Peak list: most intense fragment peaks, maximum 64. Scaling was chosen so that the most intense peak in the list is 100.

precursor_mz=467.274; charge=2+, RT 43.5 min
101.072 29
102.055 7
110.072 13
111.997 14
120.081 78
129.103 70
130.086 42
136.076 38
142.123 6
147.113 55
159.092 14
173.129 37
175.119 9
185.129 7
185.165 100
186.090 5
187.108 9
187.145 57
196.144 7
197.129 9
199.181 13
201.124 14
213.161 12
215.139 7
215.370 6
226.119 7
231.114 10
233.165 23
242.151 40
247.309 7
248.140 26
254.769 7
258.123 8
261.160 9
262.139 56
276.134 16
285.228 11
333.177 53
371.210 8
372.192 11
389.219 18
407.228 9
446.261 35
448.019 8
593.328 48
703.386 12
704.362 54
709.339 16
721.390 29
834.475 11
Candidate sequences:
- VLQFLADK (99%)
Modified residues: none
Elemental formula: C44H72N10O12
Calculated mass: 932.5331 Da
Backbone bonds with an ion: 7 of 7
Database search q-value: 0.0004
Protein match: Adenosine deaminase (TPE_0783, S6A863)
Stretches of unproven order: none
Annotated peaks: imm(Q) 101.07, imm(F) 120.08, y1-H2O+ 129.10, y1-NH3+ 130.09, y1+ 147.11, internal LA 185.13, a2+ 185.17, b2+ 213.16, internal FL-CO 233.17, internal LQ 242.15, internal QF-CO 248.14, internal FL 261.16, y2+ 262.14, internal QF 276.13, y3+ 333.18, internal LQF 389.22, y4+ 446.26, y5+ 593.33, y6-H2O+ 703.39, y6-NH3+ 704.36, y6+ 721.39, y7+ 834.48

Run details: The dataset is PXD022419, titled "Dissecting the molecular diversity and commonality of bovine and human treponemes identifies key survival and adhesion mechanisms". The sample: organism: Treponema pedis; material: cell pellet. The digest was prepared with trypsin. MS/MS acquired on Q Exactive.